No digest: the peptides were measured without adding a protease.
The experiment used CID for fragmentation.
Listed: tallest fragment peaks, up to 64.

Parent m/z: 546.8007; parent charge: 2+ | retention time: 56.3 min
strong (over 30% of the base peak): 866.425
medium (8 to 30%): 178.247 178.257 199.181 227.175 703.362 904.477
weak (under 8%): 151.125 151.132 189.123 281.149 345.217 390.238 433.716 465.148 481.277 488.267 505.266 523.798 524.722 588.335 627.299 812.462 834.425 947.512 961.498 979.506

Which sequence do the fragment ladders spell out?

For the precursor at m/z 546.8007 in charge state 2+, the neutral mass is 1091.587 Da.

y ladder, read from the C-terminal end, beginning with water plus a proton (19.018):
y2 189.123: +170.105 = a mass that would fit A + V, or G + L/I
y? 345.217: +156.094 = a mass that would fit R, or G + V
y? 588.335: +243.118 = a mass that would fit D + K, or G + W, or R + S
y? 703.362: +115.027 = D
y? 866.425: +163.063 = Y
y? 979.506: +113.081 = L/I
From the last y ion to the whole peptide (MH+): 113.09 = L/I

b series | from N-terminus | start H+ (1.007):
b2 227.175: +226.168 = possibly L/I + L/I
b3 390.238: +163.063 = Y
b4 505.266: +115.028 = D
b? 904.477: +399.211 = a stretch that the mass alone does not identify
b? 961.498: +57.021 = G
The gap from the last b ion to the whole peptide (MH+, less water) is 113.09, which corresponds to L/I

Sequence with mass gaps: LLYD[243.118 Da][156.094 Da]GL. Read L as L or I.

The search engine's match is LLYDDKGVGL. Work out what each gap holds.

DK accounts for the 243.118 gap (calc. 243.122).
GV accounts for the 156.094 gap (calc. 156.090).
The peptide's calculated mass is 1091.586 Da.

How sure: 0.99
Interpreted peaks:
y2	189.12
a2	199.18
b2	227.18
y4	345.22
b3	390.24
y8 2+	433.72
b4	505.27
y6	588.34
y7	703.36
y8	866.43
b8	904.48
b9	961.50
y9	979.51